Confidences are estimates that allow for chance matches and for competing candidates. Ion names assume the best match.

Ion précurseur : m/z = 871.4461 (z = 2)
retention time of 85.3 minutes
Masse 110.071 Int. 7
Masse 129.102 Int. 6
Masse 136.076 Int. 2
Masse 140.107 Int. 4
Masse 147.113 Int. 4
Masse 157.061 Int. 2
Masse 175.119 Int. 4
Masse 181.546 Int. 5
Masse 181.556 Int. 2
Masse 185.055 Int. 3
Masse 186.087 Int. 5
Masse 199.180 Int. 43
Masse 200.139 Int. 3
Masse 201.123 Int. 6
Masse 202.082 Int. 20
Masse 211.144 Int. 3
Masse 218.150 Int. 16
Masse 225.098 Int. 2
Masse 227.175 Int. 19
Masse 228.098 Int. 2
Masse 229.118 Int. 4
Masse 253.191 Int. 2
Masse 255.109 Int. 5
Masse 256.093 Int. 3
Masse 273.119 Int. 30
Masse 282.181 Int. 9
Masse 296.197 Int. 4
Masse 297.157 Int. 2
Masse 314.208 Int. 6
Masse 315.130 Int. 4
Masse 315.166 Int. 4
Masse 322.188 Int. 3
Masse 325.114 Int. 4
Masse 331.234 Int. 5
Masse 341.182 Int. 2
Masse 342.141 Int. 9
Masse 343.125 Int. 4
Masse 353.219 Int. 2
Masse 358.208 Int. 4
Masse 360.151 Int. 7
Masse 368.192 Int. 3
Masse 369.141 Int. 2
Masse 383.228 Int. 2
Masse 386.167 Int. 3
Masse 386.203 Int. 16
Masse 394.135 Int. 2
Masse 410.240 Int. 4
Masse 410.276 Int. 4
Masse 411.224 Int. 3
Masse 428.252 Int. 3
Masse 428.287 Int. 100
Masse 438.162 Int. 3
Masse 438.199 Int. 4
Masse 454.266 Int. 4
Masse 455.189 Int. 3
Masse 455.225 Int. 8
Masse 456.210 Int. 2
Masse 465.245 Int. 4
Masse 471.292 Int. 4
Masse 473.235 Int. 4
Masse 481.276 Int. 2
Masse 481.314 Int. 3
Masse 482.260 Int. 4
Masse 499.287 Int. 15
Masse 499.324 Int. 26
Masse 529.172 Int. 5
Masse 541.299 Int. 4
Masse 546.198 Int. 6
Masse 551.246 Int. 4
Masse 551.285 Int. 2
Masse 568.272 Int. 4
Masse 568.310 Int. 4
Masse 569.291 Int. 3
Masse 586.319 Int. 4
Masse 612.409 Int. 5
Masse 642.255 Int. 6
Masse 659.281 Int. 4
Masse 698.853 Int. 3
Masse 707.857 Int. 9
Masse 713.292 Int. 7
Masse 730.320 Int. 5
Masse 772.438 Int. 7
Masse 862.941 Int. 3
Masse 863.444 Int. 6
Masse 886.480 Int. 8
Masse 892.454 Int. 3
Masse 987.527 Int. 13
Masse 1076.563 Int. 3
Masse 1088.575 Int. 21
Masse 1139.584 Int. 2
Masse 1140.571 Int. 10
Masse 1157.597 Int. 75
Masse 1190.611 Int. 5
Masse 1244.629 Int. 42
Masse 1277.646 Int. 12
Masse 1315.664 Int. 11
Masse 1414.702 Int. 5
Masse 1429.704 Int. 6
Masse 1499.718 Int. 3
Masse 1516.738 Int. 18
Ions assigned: 1277.646 = y9+ | 707.857 = y10++ | 110.071 = immonium H | 201.123 = a2+ | 863.444 = p-NH3++ isotope | 1190.611 = y8+ | 1414.702 = y10+ | 229.118 = b2+ | 175.119 = y1+ | 465.245 = b4+ | 862.941 = p-NH3++ | 892.454 = y6+ | 698.853 = y10-H2O++ | 322.188 = y2+ | 1076.563 = y7+
Putative peptide: DLVHSNK[Propionyl]K[Propionyl]EQEFR
Confidence: outside chance, 35%
Measured neutral mass: 1740.878 Da

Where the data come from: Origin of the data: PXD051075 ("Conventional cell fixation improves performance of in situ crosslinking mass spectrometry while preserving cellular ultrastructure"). The study covers Escherichia coli and Homo sapiens. Conditions of this sample: strain: A549; material: cells; treatment: 4% formaldehyde fixation; dose: 1 mM labeling reagent; time: 30 min labeling; medium: Ham's F-12K with 10% FBS. Digestion of the proteins employed trypsin. Data were collected with HCD fragmentation on Orbitrap Eclipse.